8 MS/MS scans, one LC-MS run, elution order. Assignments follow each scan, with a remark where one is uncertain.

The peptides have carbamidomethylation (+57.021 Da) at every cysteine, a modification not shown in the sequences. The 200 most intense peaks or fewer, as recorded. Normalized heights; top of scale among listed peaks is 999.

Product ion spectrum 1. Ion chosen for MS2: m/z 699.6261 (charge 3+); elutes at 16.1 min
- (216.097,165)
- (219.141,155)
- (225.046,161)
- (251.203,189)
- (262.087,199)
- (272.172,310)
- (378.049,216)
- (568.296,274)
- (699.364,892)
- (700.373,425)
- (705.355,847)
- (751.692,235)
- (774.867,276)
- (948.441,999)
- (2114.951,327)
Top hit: SGACEDEETGIGADHHQQR
Certainty: possible, 60%
Neutral mass: 2095.856 Da
Fragment matches:
- 948.441: y8
- 705.355: y5
- 568.296: y4
- 216.097: b3

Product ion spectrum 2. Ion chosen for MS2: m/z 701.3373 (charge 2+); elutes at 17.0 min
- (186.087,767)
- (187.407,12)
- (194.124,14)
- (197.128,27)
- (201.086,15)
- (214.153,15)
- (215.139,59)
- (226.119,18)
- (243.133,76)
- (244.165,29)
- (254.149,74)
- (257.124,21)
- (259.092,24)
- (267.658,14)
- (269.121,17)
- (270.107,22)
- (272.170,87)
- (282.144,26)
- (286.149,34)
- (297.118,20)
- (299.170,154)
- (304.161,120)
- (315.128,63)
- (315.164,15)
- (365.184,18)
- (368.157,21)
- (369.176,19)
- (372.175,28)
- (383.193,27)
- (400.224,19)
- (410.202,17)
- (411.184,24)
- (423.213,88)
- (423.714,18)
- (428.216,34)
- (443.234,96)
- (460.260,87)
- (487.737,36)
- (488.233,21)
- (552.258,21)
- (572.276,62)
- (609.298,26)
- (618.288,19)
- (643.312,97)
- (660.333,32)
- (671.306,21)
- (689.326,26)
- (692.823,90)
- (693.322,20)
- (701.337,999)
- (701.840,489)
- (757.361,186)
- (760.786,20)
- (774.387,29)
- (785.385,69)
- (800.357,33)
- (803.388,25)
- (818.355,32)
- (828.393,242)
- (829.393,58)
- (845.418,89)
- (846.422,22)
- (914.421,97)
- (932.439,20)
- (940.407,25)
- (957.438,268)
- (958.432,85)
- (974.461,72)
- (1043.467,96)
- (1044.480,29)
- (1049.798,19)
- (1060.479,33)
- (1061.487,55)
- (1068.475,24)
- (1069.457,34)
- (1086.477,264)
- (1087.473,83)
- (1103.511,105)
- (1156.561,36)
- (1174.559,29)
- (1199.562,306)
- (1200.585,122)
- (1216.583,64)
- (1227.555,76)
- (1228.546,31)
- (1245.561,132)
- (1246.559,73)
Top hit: GQLEEANAERER
Certainty: confident, 99%
Modifications: none
Elemental formula: C55H92N20O23
Error: -3.1 ppm
Neutral mass: 1400.660 Da
Fragment matches:
- 701.337: p²⁺
- 186.087: b2
- 701.840: p²⁺ M+1
- 1199.562: y10-NH3
- 957.438: y8-NH3
- 1086.477: y9-NH3
- 828.393: y7-NH3
- 757.361: y6-NH3
- 299.170: b3
- 304.161: y2
- 1103.511: y9
- 643.312: y5-NH3
- 443.234: y3-NH3
- 692.823: p-NH3²⁺
- 845.418: y7
- 423.213: y7²⁺
- 460.260: y3
- 1087.473: y9-NH3 M+1
- 1227.555: b11
- 243.133: LE internal
- 974.461: y8
- 1216.583: y10
- 315.128: EAN internal
- 572.276: y4-NH3
- 215.139: LE-CO internal
- 829.393: y7-NH3 M+1
- 487.737: y8²⁺
- 428.216: b4
- 286.149: y2-H2O
- 660.333: y5
- 774.387: y6
- 372.175: LEE internal
- 282.144: b3-NH3
- 259.092: EE internal
- 411.184: b4-NH3
- 846.422: y7 M+1
- 257.124: ANA internal
- 552.258: y9²⁺
- 693.322: p-NH3²⁺ M+1
- 297.118: EAN-H2O internal
- 423.714: y7²⁺ M+1
- 410.202: b4-H2O
- 201.086: EA internal

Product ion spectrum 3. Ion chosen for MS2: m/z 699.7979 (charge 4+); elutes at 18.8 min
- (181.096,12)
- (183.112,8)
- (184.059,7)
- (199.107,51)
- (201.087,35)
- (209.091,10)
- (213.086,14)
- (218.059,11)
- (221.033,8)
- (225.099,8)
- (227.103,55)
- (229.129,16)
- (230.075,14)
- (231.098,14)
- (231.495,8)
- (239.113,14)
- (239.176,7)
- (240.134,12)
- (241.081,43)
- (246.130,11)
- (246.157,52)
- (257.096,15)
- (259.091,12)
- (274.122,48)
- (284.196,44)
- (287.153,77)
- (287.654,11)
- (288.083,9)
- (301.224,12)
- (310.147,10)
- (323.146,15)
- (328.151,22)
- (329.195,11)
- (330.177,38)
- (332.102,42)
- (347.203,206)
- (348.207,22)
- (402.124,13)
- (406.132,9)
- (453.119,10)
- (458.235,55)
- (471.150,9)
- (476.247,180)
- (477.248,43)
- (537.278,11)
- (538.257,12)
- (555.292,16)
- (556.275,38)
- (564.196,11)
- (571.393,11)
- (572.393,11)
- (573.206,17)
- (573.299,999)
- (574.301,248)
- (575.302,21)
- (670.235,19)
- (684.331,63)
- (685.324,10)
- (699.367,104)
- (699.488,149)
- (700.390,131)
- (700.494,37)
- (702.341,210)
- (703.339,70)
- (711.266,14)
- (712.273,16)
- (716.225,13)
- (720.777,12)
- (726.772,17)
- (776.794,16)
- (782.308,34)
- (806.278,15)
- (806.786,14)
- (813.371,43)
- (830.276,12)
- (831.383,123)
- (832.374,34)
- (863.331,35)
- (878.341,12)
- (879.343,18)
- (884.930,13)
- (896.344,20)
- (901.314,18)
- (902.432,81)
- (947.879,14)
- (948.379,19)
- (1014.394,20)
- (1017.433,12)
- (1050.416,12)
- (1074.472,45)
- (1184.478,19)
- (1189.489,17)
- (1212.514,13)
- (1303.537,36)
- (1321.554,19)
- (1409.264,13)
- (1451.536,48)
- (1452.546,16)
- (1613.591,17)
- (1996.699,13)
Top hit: AVLCGNCSHNAHTANDGDAEEPETAR
Certainty: confident, 99%
Modifications: only the fixed ones
Elemental formula: C109H170N38O45S2
Error: +0.0 ppm
Protein match: Uncharacterized protein (LMXM_15_0830, E9AQ82)
Neutral mass: 2795.162 Da
Fragment matches:
- 573.299: y5
- 574.301: y5 M+1
- 702.341: y6
- 347.203: y3
- 476.247: y4
- 831.383: y7
- 902.432: y8
- 287.153: y5²⁺
- 703.339: y6 M+1
- 684.331: y6-H2O
- 227.103: EP internal
- 458.235: y4-H2O
- 246.157: y2
- 199.107: EP-CO internal
- 274.122: LC internal
- 1074.472: y10
- 284.196: b3
- 241.081: EE-H2O internal
- 813.371: y7-H2O
- 477.248: y4 M+1
- 332.102: CGN internal
- 330.177: y3-NH3
- 556.275: y5-NH3
- 1303.537: y12
- 201.087: AE internal
- 328.151: PET internal
- 348.207: y3 M+1
- 575.302: y5 M+2
- 1321.554: b12
- 1184.478: b11
- 948.379: b18²⁺ M+1
- 1189.489: y11
- 229.129: y2-NH3
- 555.292: y5-H2O
- 323.146: HNA internal
- 230.075: ND internal
- 213.086: ET-H2O internal
- 239.113: HT internal
- 231.098: ET internal
- 947.879: b18²⁺
- 402.124: NDGD internal
- 259.091: EE internal
- 329.195: y3-H2O
- 287.654: y5²⁺ M+1
- 218.059: CG internal
- 685.324: y6-NH3
- 209.091: EP-H2O internal
- 288.083: DGD internal
- 225.099: SH internal

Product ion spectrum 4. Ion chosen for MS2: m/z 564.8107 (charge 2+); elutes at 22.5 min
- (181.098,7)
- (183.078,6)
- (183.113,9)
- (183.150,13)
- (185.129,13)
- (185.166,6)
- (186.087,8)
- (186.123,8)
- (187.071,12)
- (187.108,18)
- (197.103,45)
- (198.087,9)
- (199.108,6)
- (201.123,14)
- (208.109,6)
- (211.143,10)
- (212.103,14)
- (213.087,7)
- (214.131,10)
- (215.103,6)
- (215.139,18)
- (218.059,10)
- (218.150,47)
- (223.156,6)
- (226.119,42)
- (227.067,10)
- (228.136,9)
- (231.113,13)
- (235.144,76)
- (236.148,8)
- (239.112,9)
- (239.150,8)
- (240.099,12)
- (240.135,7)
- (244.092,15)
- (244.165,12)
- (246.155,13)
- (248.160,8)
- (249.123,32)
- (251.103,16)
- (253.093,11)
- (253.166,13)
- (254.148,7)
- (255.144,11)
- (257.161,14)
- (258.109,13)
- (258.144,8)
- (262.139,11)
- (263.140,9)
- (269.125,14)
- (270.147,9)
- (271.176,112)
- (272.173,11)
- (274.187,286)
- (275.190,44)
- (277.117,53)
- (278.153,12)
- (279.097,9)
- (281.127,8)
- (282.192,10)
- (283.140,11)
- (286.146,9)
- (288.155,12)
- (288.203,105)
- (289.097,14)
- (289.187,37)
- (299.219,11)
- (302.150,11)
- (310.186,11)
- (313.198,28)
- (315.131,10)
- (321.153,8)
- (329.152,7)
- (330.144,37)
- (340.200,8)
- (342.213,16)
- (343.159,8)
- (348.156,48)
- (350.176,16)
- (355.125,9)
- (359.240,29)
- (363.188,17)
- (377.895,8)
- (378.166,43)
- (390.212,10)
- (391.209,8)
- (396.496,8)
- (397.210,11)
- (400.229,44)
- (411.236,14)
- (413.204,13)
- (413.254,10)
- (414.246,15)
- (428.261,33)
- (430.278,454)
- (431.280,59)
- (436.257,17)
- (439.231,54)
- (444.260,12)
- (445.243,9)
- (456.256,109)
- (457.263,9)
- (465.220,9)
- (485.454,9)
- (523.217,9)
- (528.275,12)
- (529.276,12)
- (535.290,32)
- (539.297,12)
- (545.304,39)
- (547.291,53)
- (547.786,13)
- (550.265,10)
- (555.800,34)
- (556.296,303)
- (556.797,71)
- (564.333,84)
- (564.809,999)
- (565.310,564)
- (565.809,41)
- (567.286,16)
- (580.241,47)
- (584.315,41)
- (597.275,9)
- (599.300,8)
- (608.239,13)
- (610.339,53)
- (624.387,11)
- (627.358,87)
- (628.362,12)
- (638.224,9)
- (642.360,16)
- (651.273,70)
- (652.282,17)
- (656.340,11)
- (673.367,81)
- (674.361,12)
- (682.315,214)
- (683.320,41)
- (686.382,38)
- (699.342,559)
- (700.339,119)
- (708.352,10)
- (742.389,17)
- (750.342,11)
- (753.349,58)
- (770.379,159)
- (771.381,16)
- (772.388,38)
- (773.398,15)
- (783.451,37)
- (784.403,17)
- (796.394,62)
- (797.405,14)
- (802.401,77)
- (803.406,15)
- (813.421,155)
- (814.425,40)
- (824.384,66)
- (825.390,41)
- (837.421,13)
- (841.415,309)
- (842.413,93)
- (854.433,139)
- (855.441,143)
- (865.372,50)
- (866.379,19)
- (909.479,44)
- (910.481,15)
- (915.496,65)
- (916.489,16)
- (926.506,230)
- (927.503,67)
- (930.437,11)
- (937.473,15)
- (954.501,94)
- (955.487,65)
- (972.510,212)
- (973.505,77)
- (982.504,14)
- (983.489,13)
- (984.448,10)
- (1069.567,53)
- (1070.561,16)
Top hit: RGLEQDAALR
Certainty: confident, 99%
Modifications: none
Elemental formula: C46H81N17O16
Error: +1.9 ppm
Protein match: CCDC113/CCDC96 coiled-coil domain-containing protein (LMXM_14_0210, E9APL4)
Neutral mass: 1127.607 Da
Fragment matches:
- 564.809: p²⁺
- 565.310: p²⁺ M+1
- 699.342: b6
- 430.278: y4
- 841.415: b8
- 556.296: p-NH3²⁺
- 926.506: a9
- 682.315: b6-NH3
- 972.510: y9
- 770.379: b7
- 813.421: a8
- 700.339: b6 M+1
- 271.176: y2-NH3
- 456.256: b4
- 288.203: y2
- 954.501: b9
- 842.413: b8 M+1
- 673.367: y6
- 973.505: y9 M+1
- 802.401: y7
- 556.797: p-NH3²⁺ M+1
- 927.503: a9 M+1
- 824.384: b8-NH3
- 955.487: y9-NH3
- 915.496: y8
- 431.280: y4 M+1
- 753.349: b7-NH3
- 439.231: b4-NH3
- 197.103: b2-NH3
- 683.320: b6-NH3 M+1
- 584.315: b5
- 825.390: b8-NH3 M+1
- 565.809: p²⁺ M+2
- 814.425: a8 M+1
- 545.304: y5
- 555.800: p-H2O²⁺
- 428.261: a4
- 359.240: y3
- 742.389: a7
- 350.176: b6²⁺
- 771.381: b7 M+1
- 342.213: y3-NH3
- 567.286: b5-NH3
- 803.406: y7 M+1
- 244.092: QD internal
- 937.473: b9-NH3
- 185.129: AL internal
- 258.109: EQ internal
- 187.071: DA internal
- 528.275: y5-NH3
- 240.099: EQ-H2O internal
- 310.186: b3-NH3
- 656.340: y6-NH3
- 299.219: a3
- 413.254: y4-NH3
- 214.131: b2
- 315.131: QDA internal
- 457.263: b4 M+1

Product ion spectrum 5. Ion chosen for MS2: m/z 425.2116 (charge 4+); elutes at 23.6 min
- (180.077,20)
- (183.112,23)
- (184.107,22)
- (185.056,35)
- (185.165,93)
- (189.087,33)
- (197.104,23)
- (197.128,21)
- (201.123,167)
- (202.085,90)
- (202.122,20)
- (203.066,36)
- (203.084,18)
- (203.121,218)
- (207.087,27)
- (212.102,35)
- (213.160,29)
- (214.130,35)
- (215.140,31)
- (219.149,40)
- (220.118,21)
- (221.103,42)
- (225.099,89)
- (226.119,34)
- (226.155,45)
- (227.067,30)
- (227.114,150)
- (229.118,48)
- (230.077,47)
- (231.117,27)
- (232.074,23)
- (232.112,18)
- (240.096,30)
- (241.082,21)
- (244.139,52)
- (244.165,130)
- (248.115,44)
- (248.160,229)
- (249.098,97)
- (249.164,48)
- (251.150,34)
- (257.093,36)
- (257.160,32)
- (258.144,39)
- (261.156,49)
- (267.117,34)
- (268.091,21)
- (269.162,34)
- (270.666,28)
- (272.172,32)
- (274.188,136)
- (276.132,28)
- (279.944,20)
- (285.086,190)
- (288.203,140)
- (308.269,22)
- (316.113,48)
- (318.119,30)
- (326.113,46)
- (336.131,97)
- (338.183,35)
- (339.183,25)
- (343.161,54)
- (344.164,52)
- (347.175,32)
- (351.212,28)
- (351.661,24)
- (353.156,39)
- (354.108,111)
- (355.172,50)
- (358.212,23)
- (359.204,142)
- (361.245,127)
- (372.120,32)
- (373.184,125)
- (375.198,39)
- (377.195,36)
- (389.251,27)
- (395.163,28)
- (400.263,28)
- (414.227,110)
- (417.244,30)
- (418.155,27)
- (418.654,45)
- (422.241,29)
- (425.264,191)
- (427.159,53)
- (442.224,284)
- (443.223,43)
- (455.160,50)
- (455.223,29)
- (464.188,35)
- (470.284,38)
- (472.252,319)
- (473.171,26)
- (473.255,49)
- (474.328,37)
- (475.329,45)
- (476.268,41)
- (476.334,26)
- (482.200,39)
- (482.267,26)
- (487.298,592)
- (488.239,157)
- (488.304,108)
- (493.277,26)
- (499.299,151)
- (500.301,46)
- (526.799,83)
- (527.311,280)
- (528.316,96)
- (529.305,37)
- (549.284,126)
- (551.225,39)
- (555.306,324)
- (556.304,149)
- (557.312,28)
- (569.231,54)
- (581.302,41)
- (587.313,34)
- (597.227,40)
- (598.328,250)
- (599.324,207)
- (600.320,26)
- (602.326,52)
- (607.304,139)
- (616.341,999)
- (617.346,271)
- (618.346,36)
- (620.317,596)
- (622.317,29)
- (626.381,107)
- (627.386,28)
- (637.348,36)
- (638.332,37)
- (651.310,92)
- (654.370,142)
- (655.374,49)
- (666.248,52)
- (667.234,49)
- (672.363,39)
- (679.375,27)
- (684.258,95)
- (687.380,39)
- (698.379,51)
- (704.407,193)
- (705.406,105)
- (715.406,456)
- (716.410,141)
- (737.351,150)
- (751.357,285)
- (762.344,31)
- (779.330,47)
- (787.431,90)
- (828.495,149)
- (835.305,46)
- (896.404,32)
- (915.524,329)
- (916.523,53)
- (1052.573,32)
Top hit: WDSEQHSLVESRPK
Certainty: confident, 99%
Modifications: none
Elemental formula: C73H112N22O25
Error: +0.2 ppm
Protein match: Dynein heavy chain (LMXM_28_0610, E9AZM2)
Neutral mass: 1696.817 Da
Fragment matches:
- 616.341: y5
- 487.298: y4
- 715.406: y6
- 915.524: y8
- 472.252: VESR internal
- 617.346: y5 M+1
- 598.328: y5-H2O
- 828.495: y7
- 716.410: y6 M+1
- 244.165: y2
- 373.184: ESR internal
- 488.304: y4 M+1
- 526.799: y9²⁺
- 427.159: b7-NH3²⁺
- 916.523: y8 M+1
- 698.379: y6-NH3
- 355.172: ESR-H2O internal
- 473.255: VESR internal M+1
- 226.155: y2-H2O
- 353.156: QHS internal
- 482.200: SEQH internal
- 618.346: y5 M+2
- 338.183: HSL internal
- 1052.573: y9
- 400.263: y3
- 358.212: y6²⁺
Another precursor seems to contribute: VMACTLR, charge 2, m/z 425.72; its peaks: b2 231.117, y2 288.203, y3 389.251, y4 549.284, y5 620.317, y6 751.357

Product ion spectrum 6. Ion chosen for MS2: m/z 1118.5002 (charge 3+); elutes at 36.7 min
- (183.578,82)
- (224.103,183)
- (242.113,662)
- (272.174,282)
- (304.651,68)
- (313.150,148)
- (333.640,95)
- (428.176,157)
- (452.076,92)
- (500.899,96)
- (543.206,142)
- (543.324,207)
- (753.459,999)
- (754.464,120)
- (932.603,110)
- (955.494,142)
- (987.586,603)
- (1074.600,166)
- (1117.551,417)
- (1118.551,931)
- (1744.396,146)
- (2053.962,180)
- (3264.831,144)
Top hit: ASTAPGASDDEVAQGGEEDCGTSSSPHPIGTLPR
Certainty: possible, 60%
Neutral mass: 3352.479 Da
Fragment matches:
- 753.459: y7
- 242.113: b3-H2O
- 987.586: y9
- 272.174: y2
- 543.324: y5
- 2053.962: y20
- 1074.600: y10
- 428.176: PGASD internal
- 313.150: b4-H2O
- 543.206: PGASDD internal
- 754.464: y7 M+1

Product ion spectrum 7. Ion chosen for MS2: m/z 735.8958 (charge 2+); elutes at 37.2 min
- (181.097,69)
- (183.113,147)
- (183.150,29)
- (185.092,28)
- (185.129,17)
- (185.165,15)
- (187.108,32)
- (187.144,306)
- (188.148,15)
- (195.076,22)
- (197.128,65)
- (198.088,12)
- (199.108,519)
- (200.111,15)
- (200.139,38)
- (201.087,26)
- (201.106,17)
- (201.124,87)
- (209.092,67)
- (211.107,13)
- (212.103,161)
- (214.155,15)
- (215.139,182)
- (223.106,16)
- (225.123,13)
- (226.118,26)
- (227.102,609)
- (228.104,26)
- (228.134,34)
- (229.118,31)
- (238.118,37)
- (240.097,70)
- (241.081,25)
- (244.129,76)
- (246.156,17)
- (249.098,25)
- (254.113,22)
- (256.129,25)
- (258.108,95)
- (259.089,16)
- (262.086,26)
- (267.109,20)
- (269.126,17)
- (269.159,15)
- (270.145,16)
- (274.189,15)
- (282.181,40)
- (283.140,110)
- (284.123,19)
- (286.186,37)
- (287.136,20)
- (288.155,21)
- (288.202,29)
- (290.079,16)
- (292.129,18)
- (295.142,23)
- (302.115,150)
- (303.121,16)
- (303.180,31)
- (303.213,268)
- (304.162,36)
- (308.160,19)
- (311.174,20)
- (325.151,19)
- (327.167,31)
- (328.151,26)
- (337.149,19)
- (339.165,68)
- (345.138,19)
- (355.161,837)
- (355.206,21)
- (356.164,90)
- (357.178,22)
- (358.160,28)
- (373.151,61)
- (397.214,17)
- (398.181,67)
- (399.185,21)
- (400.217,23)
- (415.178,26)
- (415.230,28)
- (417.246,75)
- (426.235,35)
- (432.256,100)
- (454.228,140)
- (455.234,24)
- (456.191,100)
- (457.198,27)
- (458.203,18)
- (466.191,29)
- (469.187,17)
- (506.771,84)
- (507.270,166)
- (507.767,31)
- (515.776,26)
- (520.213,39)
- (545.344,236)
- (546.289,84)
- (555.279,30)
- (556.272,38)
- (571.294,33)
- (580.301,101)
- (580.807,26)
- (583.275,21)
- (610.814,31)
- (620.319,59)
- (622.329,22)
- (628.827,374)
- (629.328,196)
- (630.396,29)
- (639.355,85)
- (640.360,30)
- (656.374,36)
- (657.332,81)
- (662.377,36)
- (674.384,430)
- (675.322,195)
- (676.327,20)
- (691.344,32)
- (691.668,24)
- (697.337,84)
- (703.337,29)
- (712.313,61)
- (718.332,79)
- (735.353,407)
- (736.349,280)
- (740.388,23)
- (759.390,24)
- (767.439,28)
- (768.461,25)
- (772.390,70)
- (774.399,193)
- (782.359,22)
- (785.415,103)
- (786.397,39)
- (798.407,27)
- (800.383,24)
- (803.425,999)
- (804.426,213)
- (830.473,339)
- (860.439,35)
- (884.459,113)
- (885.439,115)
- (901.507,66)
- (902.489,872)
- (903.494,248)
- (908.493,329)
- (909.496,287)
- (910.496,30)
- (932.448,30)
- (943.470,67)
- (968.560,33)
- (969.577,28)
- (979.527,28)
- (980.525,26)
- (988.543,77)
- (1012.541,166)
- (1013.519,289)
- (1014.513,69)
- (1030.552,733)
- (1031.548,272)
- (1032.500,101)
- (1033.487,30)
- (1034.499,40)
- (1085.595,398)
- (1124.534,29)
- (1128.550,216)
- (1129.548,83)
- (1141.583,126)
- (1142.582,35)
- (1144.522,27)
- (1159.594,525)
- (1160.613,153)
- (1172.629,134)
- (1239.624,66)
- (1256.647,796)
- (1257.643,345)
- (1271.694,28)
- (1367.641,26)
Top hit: LTPEQVEELERK
Certainty: confident, 99%
Modifications: none
Elemental formula: C63H107N17O23
Error: +3.0 ppm
Protein match: Uncharacterized protein (LMXM_33_3040, E9B593)
Neutral mass: 1469.777 Da
Fragment matches:
- 803.425: y6
- 902.489: y7
- 355.161: PEQ internal
- 1256.647: y10
- 1030.552: y8
- 227.102: PE internal
- 1159.594: y9
- 199.108: TP internal
- 674.384: y5
- 628.827: y10²⁺
- 1257.643: y10 M+1
- 187.144: a2
- 1013.519: y8-NH3
- 1031.548: y8 M+1
- 303.213: y2
- 903.494: y7 M+1
- 545.344: y4
- 804.426: y6 M+1
- 629.328: y10²⁺ M+1
- 215.139: b2
- 507.270: y8-NH3²⁺
- 1012.541: y8-H2O
- 454.228: PEQV internal
- 1141.583: y9-H2O
- 785.415: y6-H2O
- 580.301: y9²⁺
- 432.256: y3
- 258.108: EQ internal
- 356.164: PEQ internal M+1
- 201.124: VE-CO internal
- 506.771: y8-H2O²⁺
- 240.097: EQ-H2O internal
- 1014.513: y8-NH3 M+1
- 181.097: TP-H2O internal
- 339.165: EQV-H2O internal
- 209.092: PE-H2O internal
- 1239.624: y10-NH3
- 197.128: b2-H2O
- 712.313: PEQVEE internal
- 620.319: y10-NH3²⁺
- 786.397: y6-NH3
- 200.139: QV-CO internal
- 286.186: y2-NH3
- 656.374: y5-H2O
- 1142.582: y9-H2O M+1
- 228.134: QV internal
- 571.294: y9-H2O²⁺
- 229.118: VE internal
- 507.767: y8-NH3²⁺ M+1
- 358.160: VEE internal
- 415.230: y3-NH3
- 580.807: y9²⁺ M+1
- 328.151: TPE internal
- 228.104: PE internal M+1
- 515.776: y8²⁺
- 455.234: PEQV internal M+1
- 357.178: EQV internal
- 583.275: PEQVE internal
- 337.149: PEQ-H2O internal
- 188.148: a2 M+1
- 200.111: TP internal M+1
- 211.107: VE-H2O internal

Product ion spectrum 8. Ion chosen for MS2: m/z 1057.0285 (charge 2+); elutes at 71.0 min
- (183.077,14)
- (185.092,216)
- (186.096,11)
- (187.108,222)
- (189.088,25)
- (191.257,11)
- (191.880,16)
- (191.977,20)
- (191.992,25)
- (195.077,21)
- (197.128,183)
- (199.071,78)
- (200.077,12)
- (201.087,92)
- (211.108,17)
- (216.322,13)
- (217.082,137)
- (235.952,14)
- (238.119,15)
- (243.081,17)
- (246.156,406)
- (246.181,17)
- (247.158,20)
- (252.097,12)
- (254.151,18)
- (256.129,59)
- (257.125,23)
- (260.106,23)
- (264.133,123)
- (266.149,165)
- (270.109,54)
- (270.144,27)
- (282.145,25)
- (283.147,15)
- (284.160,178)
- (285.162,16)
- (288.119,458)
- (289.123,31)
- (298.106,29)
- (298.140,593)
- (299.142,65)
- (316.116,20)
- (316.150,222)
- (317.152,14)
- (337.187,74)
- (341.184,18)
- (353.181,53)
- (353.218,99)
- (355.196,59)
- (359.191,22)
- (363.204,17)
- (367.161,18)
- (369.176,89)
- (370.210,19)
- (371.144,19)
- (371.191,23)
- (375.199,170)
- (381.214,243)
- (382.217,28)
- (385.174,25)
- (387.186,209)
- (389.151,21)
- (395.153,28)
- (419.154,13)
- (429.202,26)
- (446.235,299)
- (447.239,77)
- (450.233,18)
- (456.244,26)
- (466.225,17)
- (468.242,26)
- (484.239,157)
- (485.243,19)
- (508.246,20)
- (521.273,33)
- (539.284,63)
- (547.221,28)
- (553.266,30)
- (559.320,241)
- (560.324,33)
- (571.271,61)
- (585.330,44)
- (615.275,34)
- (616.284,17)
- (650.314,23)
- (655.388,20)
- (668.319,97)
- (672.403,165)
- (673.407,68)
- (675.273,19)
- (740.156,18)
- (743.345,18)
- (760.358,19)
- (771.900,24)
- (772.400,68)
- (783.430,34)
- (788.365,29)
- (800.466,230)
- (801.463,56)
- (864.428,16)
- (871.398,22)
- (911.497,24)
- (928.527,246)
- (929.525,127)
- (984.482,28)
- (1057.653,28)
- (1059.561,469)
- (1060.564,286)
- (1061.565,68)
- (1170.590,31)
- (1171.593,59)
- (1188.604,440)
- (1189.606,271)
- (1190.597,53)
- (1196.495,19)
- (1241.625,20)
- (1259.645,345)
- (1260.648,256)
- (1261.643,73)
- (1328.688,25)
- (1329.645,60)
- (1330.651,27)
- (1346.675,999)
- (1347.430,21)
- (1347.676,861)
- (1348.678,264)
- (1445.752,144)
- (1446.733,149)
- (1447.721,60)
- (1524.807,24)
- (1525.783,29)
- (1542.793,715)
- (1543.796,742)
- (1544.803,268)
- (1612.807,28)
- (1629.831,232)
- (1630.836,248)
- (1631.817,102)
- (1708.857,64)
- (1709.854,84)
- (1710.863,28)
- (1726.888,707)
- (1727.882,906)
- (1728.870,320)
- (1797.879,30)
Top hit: VSEAPSPVSAEMQQLLAEAR
Certainty: probable, 90%
Modifications: none
Elemental formula: C89H149N25O32S
Error: -4.6 ppm
Protein match: Soluble NSF attachment protein, SNAP family protein (LMXM_02_0310, E9AJJ4)
Neutral mass: 2112.042 Da
Fragment matches:
- 1346.675: y12
- 1727.882: y16 M+1
- 1347.676: y12 M+1
- 1543.796: y14 M+1
- 1542.793: y14
- 1726.888: y16
- 298.140: b3-H2O
- 1059.561: y9
- 288.119: SEA internal
- 1188.604: y10
- 246.156: y2
- 1259.645: y11
- 446.235: y4
- 1060.564: y9 M+1
- 1189.606: y10 M+1
- 1544.803: y14 M+2
- 1348.678: y12 M+2
- 1260.648: y11 M+1
- 1630.836: y15 M+1
- 928.527: y8
- 381.214: PSPV internal
- 559.320: y5
- 1629.831: y15
- 800.466: y7
- 187.108: b2
- 316.150: b3
- 185.092: PS internal
- 387.186: b4
- 197.128: PV internal
- 284.160: SPV internal
- 375.199: y3
- 266.149: SPV-H2O internal
- 672.403: y6
- 484.239: b5
- 1445.752: y13
- 217.082: SE internal
- 929.525: y8 M+1
- 264.133: PSP-H2O internal
- 668.319: b7
- 201.087: EA internal
- 369.176: b4-H2O
- 1709.854: y16-NH3
- 199.071: SE-H2O internal
- 447.239: y4 M+1
- 1261.643: y11 M+2
- 673.407: y6 M+1
- 1061.565: y9 M+2
- 299.142: b3-H2O M+1
- 1708.857: y16-H2O
- 539.284: PSPVSA internal
- 571.271: b6
- 1329.645: y12-NH3
- 256.129: APS internal
- 355.196: PVSA internal
- 801.463: y7 M+1
- 270.109: SEA-H2O internal
- 353.181: APSP internal
- 783.430: y7-NH3
- 560.324: y5 M+1
- 289.123: SEA internal M+1
- 1170.590: y10-H2O
- 553.266: b6-H2O
- 1710.863: y16-NH3 M+1
- 382.217: PSPV internal M+1
- 1612.807: y15-NH3
- 1330.651: y12-NH3 M+1
- 468.242: PSPVS internal
- 456.244: a5
- 385.174: SEAP internal
- 189.088: SE-CO internal
- 282.145: PSP internal
- 911.497: y8-NH3
- 771.900: y14²⁺
- 260.106: MQ internal
- 371.191: SPVS internal
- 650.314: b7-H2O
- 257.125: QQ internal
- 359.191: a4
- 389.151: EMQ internal
- 1241.625: y11-H2O
- 247.158: y2 M+1
- 485.243: b5 M+1
- 370.210: QQL internal
- 466.225: b5-H2O
- 285.162: SPV internal M+1
- 238.119: APS-H2O internal
- 183.077: EA-H2O internal
- 317.152: b3 M+1
- 186.096: PS internal M+1

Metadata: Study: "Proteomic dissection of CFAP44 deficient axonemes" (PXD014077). The origin of the sample is Leishmania mexicana MHOM/GT/2001/U1103. The study asks how loss of the axonemal protein CFAP44 changes the protein composition of the Leishmania mexicana flagellar axoneme. Flagellar skeletons were purified from CFAP44 knockout promastigotes and the parental Cas9 T7 line and compared by label-free quantitative proteomics. Sample details: strain: MHOM/GT/2001/U1103 Cas9 T7; material: flagellar skeletons (axonemes) of promastigotes; genotype: parental (Cas9 T7); extract: detergent- and salt-insoluble flagellar skeleton fraction. Proteolysis: trypsin. Spectra were acquired by HCD fragmentation; the instrument was Q Exactive.